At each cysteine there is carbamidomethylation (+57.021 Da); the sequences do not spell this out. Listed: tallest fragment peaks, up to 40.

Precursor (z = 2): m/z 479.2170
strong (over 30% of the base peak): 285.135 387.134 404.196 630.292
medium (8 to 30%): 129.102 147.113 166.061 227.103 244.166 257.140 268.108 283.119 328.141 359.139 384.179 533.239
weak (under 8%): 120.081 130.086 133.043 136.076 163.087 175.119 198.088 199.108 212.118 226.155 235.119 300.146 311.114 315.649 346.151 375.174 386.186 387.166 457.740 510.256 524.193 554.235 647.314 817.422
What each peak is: y1 = 147.113, y2 = 244.166, y3 = 404.196, y4 = 533.239, y5 = 630.292, y5++ = 315.649, y6++ = 384.179, b2 = 328.141, b4 = 554.235, y1-H2O = 129.102, y1-NH3 = 130.086, y2-H2O = 226.155, y3-H2O = 386.186, y3-NH3 = 387.166, y6-H2O++ = 375.174, a1 = 163.087, a2 = 300.146, int(PE-CO) = 199.108, int(PE) = 227.103, int(HP) = 235.119, int(PEC) = 387.134, int(HPEC) = 524.193, F immonium = 120.081, C(cam) immonium = 133.043
Top hit: [+43.0058]-FHPECPK
Confidence in the match: 99%
Mods: carbamylation on the N-terminus | Chemical formula: C42H60N12O12S | Precursor error: +2.1 ppm | Matched intensity: 71% | From protein: U3 small nucleolar RNA-associated protein 6 homolog (UTP6, Q9NYH9) | Residues: 171-177 | Neutral mass: 956.419 Da

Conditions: Sampled organism(s): Homo sapiens. Sample details: clinical group: histologically normal; time: adult; material: CD4+ T cells; extract: basic reversed-phase peptide fractionation; method: basic reversed-phase fractionation, LTQ Orbitrap Elite; fraction: 24. enzyme=trypsin. The experiment used HCD for fragmentation.